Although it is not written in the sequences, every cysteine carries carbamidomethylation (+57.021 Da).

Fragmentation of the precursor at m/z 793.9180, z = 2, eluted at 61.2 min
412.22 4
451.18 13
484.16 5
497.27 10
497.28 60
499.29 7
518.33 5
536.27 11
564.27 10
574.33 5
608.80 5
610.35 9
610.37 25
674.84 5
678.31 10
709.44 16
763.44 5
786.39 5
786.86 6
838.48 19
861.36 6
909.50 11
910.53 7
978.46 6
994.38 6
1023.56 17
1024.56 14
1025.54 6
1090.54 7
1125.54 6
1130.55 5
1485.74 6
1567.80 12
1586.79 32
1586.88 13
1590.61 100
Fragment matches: 497.28 = y4+; 610.37 = y5+; 709.44 = y6+; 838.48 = y7+; 909.50 = y8+; 1023.56 = y9+; 451.18 = b4+; 564.27 = b5+; 678.31 = b6+; 1090.54 = b10+; 861.36 = b8-NH3+; 536.27 = a5+
Likeliest peptide: YSAEINAEVIPQPR
Probability correct: 0.99
Precursor mass error: +7.2 ppm; Share of listed intensity explained: 42%; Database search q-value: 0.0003; Precursor neutral mass: 1585.821 Da; Stretches of unproven order: Y1-E4, P11-R14

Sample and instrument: Peptides were produced with trypsin as the protease. The instrument in this experiment was timsTOF HT.